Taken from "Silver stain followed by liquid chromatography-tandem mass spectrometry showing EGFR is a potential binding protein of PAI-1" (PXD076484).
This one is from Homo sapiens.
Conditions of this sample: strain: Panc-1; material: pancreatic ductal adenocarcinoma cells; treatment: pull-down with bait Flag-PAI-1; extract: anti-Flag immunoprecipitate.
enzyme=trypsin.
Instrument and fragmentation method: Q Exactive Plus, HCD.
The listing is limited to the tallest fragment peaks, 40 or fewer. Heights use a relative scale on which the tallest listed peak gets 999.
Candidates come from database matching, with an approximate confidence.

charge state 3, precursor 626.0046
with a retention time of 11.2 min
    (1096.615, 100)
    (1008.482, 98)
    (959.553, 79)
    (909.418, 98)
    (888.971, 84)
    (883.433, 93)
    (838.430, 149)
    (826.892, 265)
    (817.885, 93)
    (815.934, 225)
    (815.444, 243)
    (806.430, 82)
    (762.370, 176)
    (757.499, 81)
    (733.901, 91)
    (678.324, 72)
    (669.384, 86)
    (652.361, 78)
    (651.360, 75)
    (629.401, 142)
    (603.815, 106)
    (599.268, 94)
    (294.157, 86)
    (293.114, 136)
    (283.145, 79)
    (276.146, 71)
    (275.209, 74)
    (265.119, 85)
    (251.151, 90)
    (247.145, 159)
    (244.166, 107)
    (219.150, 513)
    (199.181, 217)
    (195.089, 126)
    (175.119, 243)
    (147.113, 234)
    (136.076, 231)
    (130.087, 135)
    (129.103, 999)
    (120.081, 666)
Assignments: 147.11: y1 | 275.21: y2 | 629.40: y6 | 757.50: y7 | 959.55: y9 | 1096.62: y10 | 669.38: y12++ | 733.90: y13++ | 815.44: y14++ | 888.97: y15++ | 247.15: b2 | 129.10: y1-H2O | 130.09: y1-NH3 | 806.43: y14-H2O++ | 219.15: a2 | 265.12: YE-CO internal | 293.11: YE internal | 120.08: imm(F) | 136.08: imm(Y)
Rank 1: VFYELQHSDKPVGTKK
P(correct): 99%
Other candidates: none
Molecular formula: C86H134N22O25
Calculated mass: 1874.9890 Da
Error: +1.6 ppm
Share of listed intensity explained: 61%
Backbone bonds with an ion: 10 of 15
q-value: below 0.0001
From protein: Ubiquitin carboxyl-terminal hydrolase 7 (USP7, Q93009)
Taxon: Homo sapiens
Measured neutral mass: 1874.992 Da
Stretches of unproven order: L5-Q6, S8-D9, P11-T14